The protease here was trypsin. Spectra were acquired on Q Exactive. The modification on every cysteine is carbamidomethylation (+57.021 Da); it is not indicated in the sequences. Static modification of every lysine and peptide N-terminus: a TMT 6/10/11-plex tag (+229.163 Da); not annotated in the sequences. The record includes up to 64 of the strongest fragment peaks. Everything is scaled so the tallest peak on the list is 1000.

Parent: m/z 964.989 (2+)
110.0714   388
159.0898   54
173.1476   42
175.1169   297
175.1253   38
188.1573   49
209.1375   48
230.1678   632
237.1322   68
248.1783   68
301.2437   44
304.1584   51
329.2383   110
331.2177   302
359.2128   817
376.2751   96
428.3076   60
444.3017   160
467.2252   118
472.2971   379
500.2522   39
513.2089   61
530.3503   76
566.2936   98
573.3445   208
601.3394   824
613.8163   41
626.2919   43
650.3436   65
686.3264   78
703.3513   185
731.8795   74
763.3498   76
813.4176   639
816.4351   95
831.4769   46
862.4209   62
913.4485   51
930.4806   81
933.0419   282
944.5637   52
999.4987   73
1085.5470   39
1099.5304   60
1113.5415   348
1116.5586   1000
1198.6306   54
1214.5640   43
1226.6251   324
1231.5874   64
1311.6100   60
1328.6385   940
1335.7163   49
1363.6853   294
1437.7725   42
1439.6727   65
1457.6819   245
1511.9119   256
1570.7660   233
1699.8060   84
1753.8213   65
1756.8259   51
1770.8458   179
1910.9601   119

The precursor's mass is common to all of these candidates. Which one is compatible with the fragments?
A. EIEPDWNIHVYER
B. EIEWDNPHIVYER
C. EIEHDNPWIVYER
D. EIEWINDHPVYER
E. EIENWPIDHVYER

A, i.e. EIEPDWNIHVYER. Matching b and y ions: 21 for A, 15 for B, 13 for C, 13 for D and 15 for E.

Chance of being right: 0.99
Peak labels: 110.0714 -> immonium H | 159.0898 -> immonium W | 175.1169 -> y1 | 304.1584 -> y2 | 331.2177 -> a1 | 359.2128 -> b1 | 444.3017 -> a2 | 467.2252 -> y3 | 472.2971 -> b2 | 513.2089 -> internal PDWN | 566.2936 -> y4 | 573.3445 -> a3 | 601.3394 -> b3 | 626.2919 -> internal PDWNI | 686.3264 -> y5-NH3 | 703.3513 -> y5 | 731.8795 -> b10^2 | 763.3498 -> internal PDWNIH | 813.4176 -> b5 | 816.4351 -> y6 | 913.4485 -> y7-NH3 | 930.4806 -> y7 | 999.4987 -> b6 | 1085.5470 -> a7 | 1099.5304 -> y8-NH3 | 1113.5415 -> b7 | 1116.5586 -> y8 | 1198.6306 -> a8 | 1214.5640 -> y9-NH3 | 1226.6251 -> b8 | 1231.5874 -> y9 | 1311.6100 -> y10-NH3 | 1328.6385 -> y10 | 1363.6853 -> b9 | 1439.6727 -> y11-H2O | 1457.6819 -> y11 | 1570.7660 -> y12